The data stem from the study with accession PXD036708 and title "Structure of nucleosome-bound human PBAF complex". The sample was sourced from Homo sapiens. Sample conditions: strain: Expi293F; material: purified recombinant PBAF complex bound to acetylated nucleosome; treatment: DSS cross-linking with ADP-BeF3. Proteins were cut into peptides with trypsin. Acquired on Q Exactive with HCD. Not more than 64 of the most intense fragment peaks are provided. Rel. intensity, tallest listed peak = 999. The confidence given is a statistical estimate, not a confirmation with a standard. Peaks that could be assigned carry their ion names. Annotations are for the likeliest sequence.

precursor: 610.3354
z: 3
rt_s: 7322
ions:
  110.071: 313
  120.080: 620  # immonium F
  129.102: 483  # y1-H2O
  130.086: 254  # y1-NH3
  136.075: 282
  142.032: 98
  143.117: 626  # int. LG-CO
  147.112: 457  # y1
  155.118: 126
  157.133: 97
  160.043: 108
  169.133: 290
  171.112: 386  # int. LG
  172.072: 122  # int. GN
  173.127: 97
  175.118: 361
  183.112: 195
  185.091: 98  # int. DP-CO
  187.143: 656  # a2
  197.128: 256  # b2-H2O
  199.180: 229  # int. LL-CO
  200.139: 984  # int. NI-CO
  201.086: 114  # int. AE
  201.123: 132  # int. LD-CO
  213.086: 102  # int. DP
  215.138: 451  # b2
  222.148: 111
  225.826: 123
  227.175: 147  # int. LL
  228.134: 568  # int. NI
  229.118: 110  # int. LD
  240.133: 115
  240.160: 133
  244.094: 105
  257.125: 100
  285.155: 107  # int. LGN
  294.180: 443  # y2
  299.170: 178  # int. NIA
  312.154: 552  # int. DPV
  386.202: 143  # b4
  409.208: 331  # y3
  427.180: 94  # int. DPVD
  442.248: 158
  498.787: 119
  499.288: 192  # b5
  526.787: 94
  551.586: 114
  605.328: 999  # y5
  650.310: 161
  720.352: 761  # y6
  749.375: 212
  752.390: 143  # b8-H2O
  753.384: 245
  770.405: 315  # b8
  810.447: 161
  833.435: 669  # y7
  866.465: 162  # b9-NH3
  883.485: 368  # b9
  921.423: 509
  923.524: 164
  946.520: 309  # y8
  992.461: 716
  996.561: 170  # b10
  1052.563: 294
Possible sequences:
#1 TLGNIAAELLLDPVDFK [0.99]
Modifications: none
Chemical formula: C84H137N19O26
Error: -7.6 ppm
Explained intensity: 69%
Cleavages seen: 11 of 16
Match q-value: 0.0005
Protein: AT-rich interactive domain-containing protein 2 (ARID2, Q68CP9)
Location: 334-350
Organism: Homo sapiens
Observed mass: 1827.984 Da
Termini: one end was not made by the enzyme
Order not shown by the fragments: T1-L2, G3-N4, A6-E8, P13-V14